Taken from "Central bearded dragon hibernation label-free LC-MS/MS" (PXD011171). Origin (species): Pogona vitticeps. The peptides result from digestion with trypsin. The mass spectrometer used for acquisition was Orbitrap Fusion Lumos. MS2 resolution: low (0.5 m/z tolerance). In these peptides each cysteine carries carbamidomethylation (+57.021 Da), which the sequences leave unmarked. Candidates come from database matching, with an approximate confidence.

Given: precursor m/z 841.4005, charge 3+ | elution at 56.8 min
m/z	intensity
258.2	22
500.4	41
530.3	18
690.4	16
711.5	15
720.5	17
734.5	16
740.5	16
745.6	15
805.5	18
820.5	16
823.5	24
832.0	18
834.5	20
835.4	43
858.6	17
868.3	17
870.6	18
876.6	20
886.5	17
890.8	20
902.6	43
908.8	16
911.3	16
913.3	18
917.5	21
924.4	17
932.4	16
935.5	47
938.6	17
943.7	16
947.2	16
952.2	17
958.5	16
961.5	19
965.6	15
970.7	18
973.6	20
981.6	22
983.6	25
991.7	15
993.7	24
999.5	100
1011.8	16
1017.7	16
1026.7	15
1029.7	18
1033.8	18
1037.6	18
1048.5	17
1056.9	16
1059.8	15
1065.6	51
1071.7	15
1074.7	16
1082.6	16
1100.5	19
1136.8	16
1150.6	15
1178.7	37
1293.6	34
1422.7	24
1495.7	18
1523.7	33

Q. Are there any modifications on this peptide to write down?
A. Modified: yes (oxidation on M21).

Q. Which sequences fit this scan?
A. TYRWLDTELDETPPARPVTDM(+15.99)
Reliability: highly likely

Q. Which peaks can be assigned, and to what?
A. 500.4 y9(2+), 720.5 b5, 734.5 y6, 805.5 y7, 902.6 y8, 958.5 y17(2+), 999.5 y9, 1037.6 a8, 1048.5 b8-NH3, 1065.6 b8, 1100.5 y10, 1150.6 a9, 1178.7 b9, 1293.6 b10, 1422.7 b11, 1523.7 b12

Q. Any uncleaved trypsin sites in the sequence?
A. 1, after R3.